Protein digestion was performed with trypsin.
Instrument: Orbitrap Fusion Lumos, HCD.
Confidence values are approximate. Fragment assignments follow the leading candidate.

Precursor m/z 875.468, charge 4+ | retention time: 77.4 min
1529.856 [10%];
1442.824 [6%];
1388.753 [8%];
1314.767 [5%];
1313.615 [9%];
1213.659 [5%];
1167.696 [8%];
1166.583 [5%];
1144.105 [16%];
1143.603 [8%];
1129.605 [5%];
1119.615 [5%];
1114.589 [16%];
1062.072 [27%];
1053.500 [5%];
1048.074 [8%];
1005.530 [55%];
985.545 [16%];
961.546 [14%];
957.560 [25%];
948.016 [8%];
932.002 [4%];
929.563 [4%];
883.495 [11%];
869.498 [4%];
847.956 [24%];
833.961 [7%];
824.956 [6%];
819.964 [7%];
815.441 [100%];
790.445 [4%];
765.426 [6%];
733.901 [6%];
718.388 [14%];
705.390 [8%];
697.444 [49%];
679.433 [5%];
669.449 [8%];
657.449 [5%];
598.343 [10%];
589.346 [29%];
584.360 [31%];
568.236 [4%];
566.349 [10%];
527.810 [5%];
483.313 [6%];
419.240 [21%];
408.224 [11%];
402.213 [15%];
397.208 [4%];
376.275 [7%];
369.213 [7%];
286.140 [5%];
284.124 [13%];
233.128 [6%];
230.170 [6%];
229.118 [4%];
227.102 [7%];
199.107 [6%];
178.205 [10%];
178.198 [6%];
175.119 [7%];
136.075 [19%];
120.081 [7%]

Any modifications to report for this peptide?
Yes (a TMT 6/10/11-plex tag on the N-terminus).

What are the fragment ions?
| m/z | ion |
|---|---|
| 120.081 | Imm-F |
| 136.075 | Imm-Y |
| 175.119 | y_1 |
| 199.107 | internal-PE-CO |
| 227.102 | internal-PE |
| 229.118 | internal-VE |
| 230.170 | cleaved tag |
| 284.124 | internal-PEG |
| 286.140 | internal-VEG |
| 397.208 | internal-EGLP |
| 402.213 | y_3-NH3 |
| 408.224 | y_7²⁺ |
| 419.240 | y_3 |
| 483.313 | b_3 |
| 566.349 | b_4-H2O |
| 584.360 | b_4 |
| 589.346 | y_5 |
| 669.449 | a_5 |
| 679.433 | b_5-H2O |
| 697.444 | b_5 |
| 718.388 | y_6 |
| 815.441 | y_7 |
| 824.956 | b_13-H2O²⁺ |
| 833.961 | b_13²⁺ |
| 883.495 | b_14²⁺ |
| 929.563 | a_7 |
| 948.016 | b_15²⁺ |
| 957.560 | b_7 |
| 985.545 | y_9 |
| 1005.530 | b_16²⁺ |
| 1062.072 | b_17²⁺ |
| 1114.589 | y_10 |
| 1143.603 | b_18²⁺ |
| 1144.105 | b_18²⁺ M+1 |
| 1166.583 | y_20²⁺ |
| 1167.696 | b_9 |
| 1213.659 | y_11 |
| 1314.767 | b_10 |
| 1442.824 | b_11 |
| 1529.856 | b_12 |

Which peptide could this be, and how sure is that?
  [TMT6plex]-GPVTIPYPLFQSHVEDLYVEGLPEGIPFR [0.99]